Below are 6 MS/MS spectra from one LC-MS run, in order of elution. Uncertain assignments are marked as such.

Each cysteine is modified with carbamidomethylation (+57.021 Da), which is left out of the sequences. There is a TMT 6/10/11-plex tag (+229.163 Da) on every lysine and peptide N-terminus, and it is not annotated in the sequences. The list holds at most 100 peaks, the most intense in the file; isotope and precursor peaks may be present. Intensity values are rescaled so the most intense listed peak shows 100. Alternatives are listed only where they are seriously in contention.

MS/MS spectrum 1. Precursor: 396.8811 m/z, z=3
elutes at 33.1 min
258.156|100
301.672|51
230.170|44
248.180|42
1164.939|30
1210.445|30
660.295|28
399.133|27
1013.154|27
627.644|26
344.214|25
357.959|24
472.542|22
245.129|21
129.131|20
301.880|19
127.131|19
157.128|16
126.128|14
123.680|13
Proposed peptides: not identified

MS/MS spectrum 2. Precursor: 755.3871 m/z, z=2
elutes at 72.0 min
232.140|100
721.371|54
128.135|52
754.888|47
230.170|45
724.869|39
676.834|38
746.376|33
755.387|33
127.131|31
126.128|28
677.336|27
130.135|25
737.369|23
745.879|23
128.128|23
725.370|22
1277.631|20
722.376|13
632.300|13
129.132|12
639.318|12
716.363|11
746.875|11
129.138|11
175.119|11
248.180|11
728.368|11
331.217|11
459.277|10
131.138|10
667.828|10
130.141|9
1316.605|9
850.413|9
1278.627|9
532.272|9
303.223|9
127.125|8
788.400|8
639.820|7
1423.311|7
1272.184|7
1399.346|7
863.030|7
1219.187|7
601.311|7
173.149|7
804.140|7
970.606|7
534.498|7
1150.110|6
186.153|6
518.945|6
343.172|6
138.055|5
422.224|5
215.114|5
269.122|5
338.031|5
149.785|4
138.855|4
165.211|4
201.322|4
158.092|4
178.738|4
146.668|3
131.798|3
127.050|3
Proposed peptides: {"TQFDEGRVDGR via the M+1 peak": "confident, 99%"}
Backbone bonds with an ion: 7 of 10
Protein match: Liprin-beta-1 (PPFIBP1, Q86W92)
Matched peaks: 126.13 -> reporter; 127.13 -> reporter; 127.13 -> reporter; 128.13 -> reporter; 128.14 -> reporter; 129.13 -> reporter; 129.14 -> reporter; 130.14 -> reporter; 130.14 -> reporter; 131.14 -> reporter; 158.09 -> y1-NH3; 175.12 -> y1; 215.11 -> y2-NH3; 230.17 -> cleaved tag; 232.14 -> y2; 303.22 -> a1; 331.22 -> b1; 343.17 -> int(EGR); 459.28 -> b2; 532.27 -> b7++; 639.32 -> b9++; 639.82 -> b9++ iso1; 667.83 -> b10++; 721.37 -> b4; 722.38 -> b4 iso1; 745.88 -> parent-H2O++; 746.38 -> parent-NH3++; 746.88 -> parent-NH3++ iso1; 754.89 -> parent++; 755.39 -> parent++ iso1; 788.40 -> y7; 850.41 -> b5; 1277.63 -> b9; 1278.63 -> b9 iso1

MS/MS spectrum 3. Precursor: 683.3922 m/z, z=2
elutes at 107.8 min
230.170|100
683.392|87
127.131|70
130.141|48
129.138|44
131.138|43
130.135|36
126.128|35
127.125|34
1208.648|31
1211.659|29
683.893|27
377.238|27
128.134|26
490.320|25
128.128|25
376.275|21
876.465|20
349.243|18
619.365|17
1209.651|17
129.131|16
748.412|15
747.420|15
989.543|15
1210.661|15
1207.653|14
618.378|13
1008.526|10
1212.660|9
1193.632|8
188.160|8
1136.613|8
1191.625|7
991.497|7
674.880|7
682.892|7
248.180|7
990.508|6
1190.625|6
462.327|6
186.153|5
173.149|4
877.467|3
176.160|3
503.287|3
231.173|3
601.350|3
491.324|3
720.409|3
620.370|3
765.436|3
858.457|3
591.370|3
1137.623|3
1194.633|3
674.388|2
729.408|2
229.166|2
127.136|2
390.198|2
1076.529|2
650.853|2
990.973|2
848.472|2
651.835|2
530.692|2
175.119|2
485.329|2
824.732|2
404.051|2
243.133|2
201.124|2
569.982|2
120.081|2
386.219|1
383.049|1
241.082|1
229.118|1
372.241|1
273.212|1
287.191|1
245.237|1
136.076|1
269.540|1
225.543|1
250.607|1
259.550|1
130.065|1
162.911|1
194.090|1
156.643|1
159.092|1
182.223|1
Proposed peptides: {"FLEQ[+0.9840]QNK": "confident, 98%"}
Backbone bonds with an ion: 6 of 6
Matched peaks: 120.08 -> imm F; 126.13 -> reporter; 127.13 -> reporter; 127.13 -> reporter; 127.14 -> reporter; 128.13 -> reporter; 128.13 -> reporter; 129.13 -> reporter; 129.14 -> reporter; 130.14 -> reporter; 130.14 -> reporter; 131.14 -> reporter; 230.17 -> cleaved tag; 231.17 -> cleaved tag iso1; 243.13 -> int(LE); 349.24 -> a1; 376.28 -> y1; 377.24 -> b1; 462.33 -> a2; 490.32 -> b2; 491.32 -> b2 iso1; 591.37 -> a3; 601.35 -> b3-H2O; 618.38 -> y3; 619.37 -> b3; 620.37 -> b3 iso1; 674.39 -> parent-H2O++; 674.88 -> parent-NH3++; 683.39 -> parent++; 683.89 -> parent++ iso1; 720.41 -> a4; 729.41 -> y4-H2O; 747.42 -> y4; 748.41 -> b4; 848.47 -> a5; 858.46 -> b5-H2O; 876.47 -> b5; 877.47 -> b5 iso1; 989.54 -> y6; 990.51 -> b6

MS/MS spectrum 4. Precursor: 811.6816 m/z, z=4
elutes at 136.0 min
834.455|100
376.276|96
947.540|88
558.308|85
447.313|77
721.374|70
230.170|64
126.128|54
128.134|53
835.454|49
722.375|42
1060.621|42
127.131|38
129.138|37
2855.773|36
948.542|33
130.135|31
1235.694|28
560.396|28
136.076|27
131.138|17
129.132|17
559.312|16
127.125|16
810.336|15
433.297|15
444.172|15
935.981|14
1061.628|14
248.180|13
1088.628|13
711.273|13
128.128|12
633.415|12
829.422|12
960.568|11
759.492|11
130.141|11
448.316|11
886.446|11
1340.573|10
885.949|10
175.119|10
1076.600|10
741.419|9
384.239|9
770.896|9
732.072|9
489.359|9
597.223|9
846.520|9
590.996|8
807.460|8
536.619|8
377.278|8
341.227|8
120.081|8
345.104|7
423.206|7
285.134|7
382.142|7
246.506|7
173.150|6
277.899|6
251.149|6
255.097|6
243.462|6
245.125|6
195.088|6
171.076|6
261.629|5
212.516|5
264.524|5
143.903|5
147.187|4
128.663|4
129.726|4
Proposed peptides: {"NVDYLLIHGTADDNVHFQNSAQIAK via the M+2 peak": "confident, 98%"}
Backbone bonds with an ion: 14 of 24
Protein match: Prolyl endopeptidase FAP (FAP, Q12884)
Matched peaks: 120.08 -> imm F; 126.13 -> reporter; 127.13 -> reporter; 127.13 -> reporter; 128.13 -> reporter; 128.13 -> reporter; 129.13 -> reporter; 129.14 -> reporter; 130.14 -> reporter; 130.14 -> reporter; 131.14 -> reporter; 136.08 -> imm Y; 195.09 -> int(HG); 230.17 -> cleaved tag; 251.15 -> int(IH); 285.13 -> int(HF); 345.10 -> int(DDN); 376.28 -> y1; 377.28 -> y1 iso1; 444.17 -> int(DDNV); 447.31 -> y2; 448.32 -> y2 iso1; 558.31 -> b3; 559.31 -> b3 iso1; 560.40 -> y3; 721.37 -> b4; 722.38 -> b4 iso1; 759.49 -> y5; 834.46 -> b5; 835.45 -> b5 iso1; 846.52 -> y6; 885.95 -> b14++; 886.45 -> b14++ iso1; 947.54 -> b6; 948.54 -> b6 iso1; 960.57 -> y7; 1060.62 -> b7; 1061.63 -> b7 iso1; 1088.63 -> y8; 1235.69 -> y9

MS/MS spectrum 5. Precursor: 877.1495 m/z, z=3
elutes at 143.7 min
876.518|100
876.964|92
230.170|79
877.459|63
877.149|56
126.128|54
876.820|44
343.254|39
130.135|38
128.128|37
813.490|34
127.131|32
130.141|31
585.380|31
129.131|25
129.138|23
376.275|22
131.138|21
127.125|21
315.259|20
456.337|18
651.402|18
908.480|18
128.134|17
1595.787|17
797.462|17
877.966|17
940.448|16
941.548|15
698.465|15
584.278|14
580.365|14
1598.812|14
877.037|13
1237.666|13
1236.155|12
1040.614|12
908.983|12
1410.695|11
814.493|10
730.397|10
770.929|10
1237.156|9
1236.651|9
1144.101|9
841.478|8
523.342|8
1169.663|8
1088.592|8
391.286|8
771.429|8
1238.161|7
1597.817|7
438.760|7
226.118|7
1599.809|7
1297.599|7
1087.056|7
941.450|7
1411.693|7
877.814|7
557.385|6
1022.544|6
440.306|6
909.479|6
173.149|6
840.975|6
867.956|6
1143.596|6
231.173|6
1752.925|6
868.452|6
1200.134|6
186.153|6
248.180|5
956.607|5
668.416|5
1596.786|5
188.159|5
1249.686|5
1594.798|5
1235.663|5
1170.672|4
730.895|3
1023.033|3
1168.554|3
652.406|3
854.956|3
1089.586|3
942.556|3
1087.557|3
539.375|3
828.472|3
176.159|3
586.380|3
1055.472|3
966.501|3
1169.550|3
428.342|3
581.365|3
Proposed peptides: {"LLELDQVEGTGRPDPQAGFK via the M+1 peak": "confident, 99%"}
Backbone bonds with an ion: 14 of 19
Protein match: Docking protein 3 (DOK3, Q7L591)
Matched peaks: 126.13 -> reporter; 127.13 -> reporter; 127.13 -> reporter; 128.13 -> reporter; 128.13 -> reporter; 129.13 -> reporter; 129.14 -> reporter; 130.14 -> reporter; 130.14 -> reporter; 131.14 -> reporter; 226.12 -> int(PQ); 230.17 -> cleaved tag; 231.17 -> cleaved tag iso1; 315.26 -> a1; 343.25 -> b1; 376.28 -> y1; 428.34 -> a2; 438.76 -> y6++; 456.34 -> b2; 523.34 -> y2; 557.39 -> a3; 580.37 -> y3; 581.37 -> y3 iso1; 585.38 -> b3; 586.38 -> b3 iso1; 651.40 -> y4; 652.41 -> y4 iso1; 698.47 -> b4; 730.40 -> y12++; 730.90 -> y12++ iso1; 770.93 -> b12++; 771.43 -> b12++ iso1; 813.49 -> b5; 814.49 -> b5 iso1; 867.96 -> b14-H2O++; 868.45 -> b14-H2O++ iso1; 876.82 -> parent+++; 877.15 -> parent+++ iso1; 908.48 -> y15++; 908.98 -> y15++ iso1; 909.48 -> y15++ iso2; 941.55 -> b6; 942.56 -> b6 iso1; 1022.54 -> y17++; 1040.61 -> b7; 1087.06 -> y18++; 1087.56 -> y18++ iso1; 1088.59 -> y8; 1089.59 -> y8 iso1; 1143.60 -> y19++; 1144.10 -> y19++ iso1; 1169.66 -> b8; 1170.67 -> b8 iso1; 1752.93 -> b14

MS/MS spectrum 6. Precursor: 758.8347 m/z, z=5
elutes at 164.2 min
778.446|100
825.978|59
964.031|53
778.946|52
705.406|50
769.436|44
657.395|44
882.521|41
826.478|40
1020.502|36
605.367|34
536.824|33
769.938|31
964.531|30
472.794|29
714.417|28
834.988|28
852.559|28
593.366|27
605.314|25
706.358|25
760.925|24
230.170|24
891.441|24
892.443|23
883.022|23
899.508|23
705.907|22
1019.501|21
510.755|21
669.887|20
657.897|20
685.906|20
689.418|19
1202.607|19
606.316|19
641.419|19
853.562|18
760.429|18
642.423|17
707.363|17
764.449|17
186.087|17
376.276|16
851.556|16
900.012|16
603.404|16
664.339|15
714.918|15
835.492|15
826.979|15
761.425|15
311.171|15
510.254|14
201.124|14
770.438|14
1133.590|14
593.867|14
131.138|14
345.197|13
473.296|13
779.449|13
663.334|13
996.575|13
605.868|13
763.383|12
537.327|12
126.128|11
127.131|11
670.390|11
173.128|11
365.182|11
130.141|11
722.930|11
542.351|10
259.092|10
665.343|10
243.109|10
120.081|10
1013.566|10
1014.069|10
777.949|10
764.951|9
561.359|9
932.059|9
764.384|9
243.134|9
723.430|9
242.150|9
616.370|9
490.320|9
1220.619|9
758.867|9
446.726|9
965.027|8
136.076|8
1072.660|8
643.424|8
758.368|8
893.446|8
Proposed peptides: {"KLEDQLQGGQLEEVILQAEHELNLARK via the M+1 peak": "confident, 99%"}
Backbone bonds with an ion: 17 of 26
Protein match: NADH dehydrogenase [ubiquinone] 1 alpha subcomplex subunit 5 (NDUFA5, Q16718)
Matched peaks: 126.13 -> reporter; 127.13 -> reporter; 130.14 -> reporter; 131.14 -> reporter; 186.09 -> int(QG); 230.17 -> cleaved tag; 242.15 -> int(QL); 243.11 -> int(QGG); 243.13 -> int(LE); 259.09 -> int(EE); 376.28 -> y1; 472.79 -> b4++; 473.30 -> b4++ iso1; 536.82 -> b5++; 537.33 -> b5++ iso1; 593.37 -> b6++; 593.87 -> b6++ iso1; 605.37 -> y8++; 605.87 -> y8++ iso1; 657.40 -> b7++; 657.90 -> b7++ iso1; 669.89 -> y9++; 670.39 -> y9++ iso1; 685.91 -> b8++; 705.41 -> y10++; 705.91 -> y10++ iso1; 714.42 -> b9++; 714.92 -> b9++ iso1; 760.93 -> y11-NH3++; 761.43 -> y11-NH3++ iso1; 769.44 -> y11++; 769.94 -> y11++ iso1; 770.44 -> y11++ iso2; 778.45 -> b10++; 778.95 -> b10++ iso1; 779.45 -> b10++ iso2; 825.98 -> y12++; 826.48 -> y12++ iso1; 826.98 -> y12++ iso2; 834.99 -> b11++; 835.49 -> b11++ iso1; 882.52 -> y13++; 883.02 -> y13++ iso1; 899.51 -> b12++; 900.01 -> b12++ iso1; 932.06 -> y14++; 964.03 -> b13++; 964.53 -> b13++ iso1; 965.03 -> b13++ iso2; 996.58 -> y15++; 1013.57 -> b14++; 1014.07 -> b14++ iso1

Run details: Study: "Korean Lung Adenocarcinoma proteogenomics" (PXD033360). The sample was sourced from Homo sapiens. The sample: material: lung tissue; clinical group: never-smoker lung adenocarcinoma without EGFR or ALK alteration; extract: tryptic peptides, high-pH reversed-phase fraction, global proteome; fraction: 12. The sample was digested using trypsin. Acquisition details: instrument Q Exactive, fragmentation HCD.